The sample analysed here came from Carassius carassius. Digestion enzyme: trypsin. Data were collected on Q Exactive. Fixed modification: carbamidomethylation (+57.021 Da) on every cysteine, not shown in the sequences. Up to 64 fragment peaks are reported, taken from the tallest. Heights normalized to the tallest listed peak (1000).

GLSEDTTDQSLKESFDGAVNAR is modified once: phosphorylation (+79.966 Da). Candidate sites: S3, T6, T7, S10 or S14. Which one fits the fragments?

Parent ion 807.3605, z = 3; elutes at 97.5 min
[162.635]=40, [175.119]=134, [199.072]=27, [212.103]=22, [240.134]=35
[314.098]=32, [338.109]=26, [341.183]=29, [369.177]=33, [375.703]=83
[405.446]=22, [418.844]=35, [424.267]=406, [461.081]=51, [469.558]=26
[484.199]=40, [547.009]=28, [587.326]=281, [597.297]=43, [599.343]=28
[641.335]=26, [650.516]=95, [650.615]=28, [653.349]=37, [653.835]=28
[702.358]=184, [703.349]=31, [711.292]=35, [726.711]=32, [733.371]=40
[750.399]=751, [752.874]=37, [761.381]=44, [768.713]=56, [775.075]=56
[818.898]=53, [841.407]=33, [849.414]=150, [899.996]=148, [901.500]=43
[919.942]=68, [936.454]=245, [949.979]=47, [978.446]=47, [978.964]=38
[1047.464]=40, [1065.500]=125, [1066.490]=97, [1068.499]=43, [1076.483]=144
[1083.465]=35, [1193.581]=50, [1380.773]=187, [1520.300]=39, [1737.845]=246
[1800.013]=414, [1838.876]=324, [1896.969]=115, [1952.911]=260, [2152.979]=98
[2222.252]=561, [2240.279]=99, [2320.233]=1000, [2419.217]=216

It sits on S3: GLS[Phospho]EDTTDQSLKESFDGAVNAR. Evidence: b3 at 338.109, y17^2 at 919.942 and y17 at 1838.876. Fits S3. Does not fit T6. Evidence: y17^2 at 919.942, y16 at 1737.845 and y17 at 1838.876. Fits S3. Does not fit T7. The fragment evidence, y17^2 at 919.942, y16 at 1737.845 and y17 at 1838.876, agrees with S3 but not with S10.

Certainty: very strong
Interpreted peaks:
* 175.119 = y1
* 240.134 = b3-H3PO4
* 338.109 = b3
* 369.177 = b4-H3PO4
* 484.199 = b5-H3PO4
* 587.326 = y6
* 597.297 = y11^2
* 653.835 = y12^2
* 702.358 = y7
* 752.874 = y14-NH3^2
* 761.381 = y14^2
* 818.898 = y15^2
* 849.414 = y8
* 919.942 = y17^2
* 936.454 = y9
* 1065.500 = y10
* 1076.483 = y20-H3PO4^2
* 1193.581 = y11
* 1737.845 = y16
* 1838.876 = y17